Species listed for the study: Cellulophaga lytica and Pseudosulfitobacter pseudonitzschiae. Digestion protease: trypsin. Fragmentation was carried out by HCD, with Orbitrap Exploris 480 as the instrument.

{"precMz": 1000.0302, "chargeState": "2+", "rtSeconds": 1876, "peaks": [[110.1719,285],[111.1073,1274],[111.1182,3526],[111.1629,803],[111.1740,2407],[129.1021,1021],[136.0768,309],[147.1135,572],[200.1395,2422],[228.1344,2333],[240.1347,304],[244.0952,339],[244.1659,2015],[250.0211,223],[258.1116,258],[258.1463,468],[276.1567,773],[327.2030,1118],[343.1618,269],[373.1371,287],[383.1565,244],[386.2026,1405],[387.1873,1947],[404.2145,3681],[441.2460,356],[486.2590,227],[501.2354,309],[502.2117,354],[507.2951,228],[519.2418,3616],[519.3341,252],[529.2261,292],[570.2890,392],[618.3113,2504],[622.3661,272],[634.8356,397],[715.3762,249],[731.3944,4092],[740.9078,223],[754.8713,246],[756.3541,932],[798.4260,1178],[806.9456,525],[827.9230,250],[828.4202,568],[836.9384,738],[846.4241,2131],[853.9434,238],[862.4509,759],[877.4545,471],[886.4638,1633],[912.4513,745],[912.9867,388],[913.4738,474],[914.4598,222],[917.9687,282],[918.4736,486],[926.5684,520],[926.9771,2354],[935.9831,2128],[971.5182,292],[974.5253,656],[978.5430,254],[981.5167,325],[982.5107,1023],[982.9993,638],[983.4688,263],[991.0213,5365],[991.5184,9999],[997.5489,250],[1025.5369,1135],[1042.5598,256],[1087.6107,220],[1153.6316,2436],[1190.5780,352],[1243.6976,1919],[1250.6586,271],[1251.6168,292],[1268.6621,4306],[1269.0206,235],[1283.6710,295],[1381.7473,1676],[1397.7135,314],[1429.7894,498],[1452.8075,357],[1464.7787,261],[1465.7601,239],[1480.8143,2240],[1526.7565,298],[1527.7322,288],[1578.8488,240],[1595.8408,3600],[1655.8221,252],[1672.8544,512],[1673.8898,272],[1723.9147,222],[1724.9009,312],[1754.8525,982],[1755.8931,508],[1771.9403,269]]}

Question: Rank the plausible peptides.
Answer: {"NIVNEADRIKDIVDQEK": "confident, 99%"}

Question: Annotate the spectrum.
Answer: 991.5184: precursor-17^2, 991.0213: precursor-18^2, 1268.6621: b11, 731.3944: y6, 404.2145: y3, 519.2418: y4, 1595.8408: b14, 618.3113: y5, 1153.6316: b10, 200.1395: a2, 926.9771: b16^2, 228.1344: b2, 1480.8143: b13, 846.4241: y7, 387.1873: y3-17, 1243.6976: y10, 1381.7473: b12, 886.4638: y15^2, 386.2026: y3-18, 798.4260: b14^2, 1025.5369: b9, 327.2030: b3, 129.1021: y1-18, 756.3541: b7, 276.1567: y2, 862.4509: b15^2, 912.4513: b8, 836.9384: y14^2, 974.5253: y8, 147.1135: y1, 828.4202: y7-18, 1672.8544: y14, 918.4736: b16-18^2 13C, 877.4545: y15-18^2, 258.1463: y2-18, 634.8356: b11^2, 570.2890: b5, 441.2460: b4, 502.2117: y4-17, 244.0952: internal-NE, 501.2354: y4-18, 373.1371: internal-DQE, 917.9687: b16-18^2, 1250.6586: b11-18, 343.1618: internal-VNE, 1771.9403: y15, 1655.8221: y14-17, 997.5489: a9, 827.9230: y14-18^2, 853.9434: b15-17^2, 740.9078: b13^2, 1723.9147: b15, 1087.6107: y9

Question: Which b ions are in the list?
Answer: b2, b3, b4, b5, b7, b8, b9, b10, b11, b12, b13, b14, b15 and b16.